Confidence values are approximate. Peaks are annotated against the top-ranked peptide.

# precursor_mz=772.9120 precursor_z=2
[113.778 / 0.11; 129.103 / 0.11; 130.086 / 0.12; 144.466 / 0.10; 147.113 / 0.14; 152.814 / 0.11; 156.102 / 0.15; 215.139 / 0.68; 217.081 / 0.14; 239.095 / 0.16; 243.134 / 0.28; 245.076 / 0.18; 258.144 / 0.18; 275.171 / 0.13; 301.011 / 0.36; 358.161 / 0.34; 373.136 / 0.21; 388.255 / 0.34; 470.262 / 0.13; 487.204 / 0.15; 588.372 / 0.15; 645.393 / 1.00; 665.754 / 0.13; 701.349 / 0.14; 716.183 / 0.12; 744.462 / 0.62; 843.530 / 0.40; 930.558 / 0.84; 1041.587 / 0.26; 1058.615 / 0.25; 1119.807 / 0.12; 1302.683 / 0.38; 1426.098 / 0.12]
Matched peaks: 147.113 is y1 | 275.171 is y2 | 388.255 is y3 | 588.372 is y4 | 645.393 is y5 | 744.462 is y6 | 843.530 is y7 | 930.558 is y8 | 1058.615 is y9 | 1302.683 is y11 | 243.134 is b2 | 358.161 is b3 | 487.204 is b4 | 129.103 is y1-H2O | 130.086 is y1-NH3 | 258.144 is y2-NH3 | 1041.587 is y9-NH3 | 215.139 is a2 | 217.081 is internal ED-CO | 245.076 is internal ED | 373.136 is internal DEQ
Peptide call: LEDEQSVVGK(lac)LQK
Probability: 0.90
PTMs: lactylation on K10; Formula: C66H113N17O25; Observed mass: 1543.809 Da

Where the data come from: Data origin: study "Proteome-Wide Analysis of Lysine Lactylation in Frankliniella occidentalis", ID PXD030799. Sample: Frankliniella sp. BIOUG14947-G11. Experimental condition: material: whole insect; extract: anti-lactyllysine immunoaffinity enrichment. The proteins had been digested by trypsin. Note that the data were acquired on Q Exactive HF with HCD fragmentation.